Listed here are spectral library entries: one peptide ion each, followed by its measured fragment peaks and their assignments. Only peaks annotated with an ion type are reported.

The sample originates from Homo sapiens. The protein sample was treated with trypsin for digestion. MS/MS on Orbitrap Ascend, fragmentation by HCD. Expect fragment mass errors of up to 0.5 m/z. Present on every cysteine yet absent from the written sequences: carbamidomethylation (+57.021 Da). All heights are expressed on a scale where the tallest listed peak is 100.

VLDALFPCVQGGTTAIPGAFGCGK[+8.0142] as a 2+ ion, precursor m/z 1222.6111
801.4 <100%> <y8>
1785.7 <27%> <y18>
985.5 <12%> <y10>
429.2 <11%> <y4>
300.1 <9%> <a3>
399.1 <9%> <b4>
914.6 <9%> <y9>
576.3 <8%> <y5>
1301.7 <8%> <y14>
893.5 <7%> <y18(2+)>
783.4 <7%> <y8-H2O>
967.4 <7%> <y10-H2O>
328.2 <6%> <b3>
512.3 <6%> <b5>
704.3 <5%> <y7>
1412.6 <4%> <y15-NH3>
1086.4 <4%> <y11>
354.1 <4%> <y3-H2O>
1932.8 <4%> <y19>
Certainty: firm

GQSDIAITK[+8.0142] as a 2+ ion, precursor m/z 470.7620
755.5 <100%> <y7>
256.1 <67%> <y2 or b3-NH3>
155.1 <61%> <y1>
137.2 <47%> <y1-H2O>
169.1 <46%> <b2-NH3>
440.3 <45%> <y4>
668.4 <42%> <y6>
786.5 <41%> <b8>
369.2 <37%> <y3>
186.1 <35%> <b2>
268.2 <29%> <y5-H2O(2+)>
553.4 <28%> <y5>
461.8 <27%> <prec-H2O(2+)>
669.4 <16%> <y6 isotope>
Certainty: firm